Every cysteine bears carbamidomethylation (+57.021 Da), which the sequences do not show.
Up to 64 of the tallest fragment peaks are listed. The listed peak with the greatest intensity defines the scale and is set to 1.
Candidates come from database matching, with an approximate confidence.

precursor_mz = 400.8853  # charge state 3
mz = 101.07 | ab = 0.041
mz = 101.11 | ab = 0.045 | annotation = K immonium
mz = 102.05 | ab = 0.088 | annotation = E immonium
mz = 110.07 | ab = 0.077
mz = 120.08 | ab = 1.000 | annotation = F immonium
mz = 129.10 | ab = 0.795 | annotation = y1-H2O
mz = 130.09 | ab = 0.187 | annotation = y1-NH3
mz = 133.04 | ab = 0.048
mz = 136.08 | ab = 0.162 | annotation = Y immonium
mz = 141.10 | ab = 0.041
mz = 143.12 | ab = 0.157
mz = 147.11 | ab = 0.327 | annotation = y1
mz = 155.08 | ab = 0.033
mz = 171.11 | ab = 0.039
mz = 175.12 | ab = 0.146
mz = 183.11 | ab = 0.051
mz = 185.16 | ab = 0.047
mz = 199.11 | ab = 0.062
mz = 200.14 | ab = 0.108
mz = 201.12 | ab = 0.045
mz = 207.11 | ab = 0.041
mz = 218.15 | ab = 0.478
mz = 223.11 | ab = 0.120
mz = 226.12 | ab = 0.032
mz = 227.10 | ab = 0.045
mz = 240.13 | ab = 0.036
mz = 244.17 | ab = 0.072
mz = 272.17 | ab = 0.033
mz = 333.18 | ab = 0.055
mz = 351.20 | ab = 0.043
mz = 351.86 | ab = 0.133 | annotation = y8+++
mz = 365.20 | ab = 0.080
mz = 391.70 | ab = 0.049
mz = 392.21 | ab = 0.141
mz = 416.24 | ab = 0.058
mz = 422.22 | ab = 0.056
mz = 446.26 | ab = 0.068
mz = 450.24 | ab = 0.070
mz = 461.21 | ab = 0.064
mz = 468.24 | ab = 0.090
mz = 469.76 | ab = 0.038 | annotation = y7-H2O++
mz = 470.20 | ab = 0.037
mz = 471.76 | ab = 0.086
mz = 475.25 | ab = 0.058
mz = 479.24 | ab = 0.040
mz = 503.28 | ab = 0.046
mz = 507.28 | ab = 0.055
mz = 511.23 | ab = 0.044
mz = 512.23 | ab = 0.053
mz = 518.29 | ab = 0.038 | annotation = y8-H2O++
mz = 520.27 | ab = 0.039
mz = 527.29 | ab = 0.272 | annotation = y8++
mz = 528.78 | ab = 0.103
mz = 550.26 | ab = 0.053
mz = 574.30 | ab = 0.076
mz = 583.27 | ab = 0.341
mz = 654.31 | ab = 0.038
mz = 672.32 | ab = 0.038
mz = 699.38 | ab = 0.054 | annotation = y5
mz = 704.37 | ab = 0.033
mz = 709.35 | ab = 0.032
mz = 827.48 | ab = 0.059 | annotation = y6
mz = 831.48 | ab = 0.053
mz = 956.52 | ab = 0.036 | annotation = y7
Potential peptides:
  FPEKYFNKK, 0.99
Calculated mass: 1199.6339 Da
Neutral mass: 1199.634 Da
Residues whose order the peaks leave open: Y5-K8

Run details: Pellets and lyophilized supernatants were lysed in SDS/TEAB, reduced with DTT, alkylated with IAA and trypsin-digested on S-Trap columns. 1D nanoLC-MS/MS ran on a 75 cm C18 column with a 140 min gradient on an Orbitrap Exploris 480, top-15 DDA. Protease for the digest: trypsin. Acquisition: HCD on Orbitrap Exploris 480.